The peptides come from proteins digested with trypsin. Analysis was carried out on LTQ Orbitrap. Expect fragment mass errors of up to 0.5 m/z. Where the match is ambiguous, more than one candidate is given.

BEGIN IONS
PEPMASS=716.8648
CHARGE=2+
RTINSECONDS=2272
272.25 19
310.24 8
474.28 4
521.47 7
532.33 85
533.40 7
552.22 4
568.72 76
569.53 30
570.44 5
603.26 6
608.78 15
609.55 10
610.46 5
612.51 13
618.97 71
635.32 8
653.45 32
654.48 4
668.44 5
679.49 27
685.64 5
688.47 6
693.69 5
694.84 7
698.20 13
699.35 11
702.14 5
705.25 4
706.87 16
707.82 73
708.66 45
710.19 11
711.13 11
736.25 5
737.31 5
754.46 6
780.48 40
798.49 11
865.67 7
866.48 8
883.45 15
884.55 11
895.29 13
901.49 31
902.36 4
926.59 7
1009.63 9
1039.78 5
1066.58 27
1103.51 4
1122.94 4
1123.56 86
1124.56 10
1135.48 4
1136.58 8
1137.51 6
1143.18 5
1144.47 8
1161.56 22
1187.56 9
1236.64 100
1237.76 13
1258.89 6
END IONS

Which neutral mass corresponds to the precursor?
Multiplying (m/z − 1.00728) by 2 gives a neutral mass of 1431.715 Da.

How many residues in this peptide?
It contains 13 residues.

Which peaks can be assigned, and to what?
272.25 y2, 532.33 y4, 679.49 y5, 780.48 y6, 1009.63 y8, 1066.58 y9, 1123.56 y10, 1236.64 y11, 618.97 y11²⁺, 668.44 y12²⁺, 310.24 b3, 653.45 b7, 754.46 b8, 901.49 b9, 1161.56 b11, 635.32 b7-H2O, 883.45 b9-H2O, 707.82 parent-H2O²⁺, 533.40 y4 isotope, 654.48 b7 isotope, 902.36 b9 isotope, 1124.56 y10 isotope, 1237.76 y11 isotope

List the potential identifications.
PVLGGNDTFPYPR, probability 0.99

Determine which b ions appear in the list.
b3, b7, b8, b9 and b11.

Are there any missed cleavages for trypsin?
Zero missed sites.

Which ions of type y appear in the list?
y2, y4, y5, y6, y8, y9, y10, y11 and y12.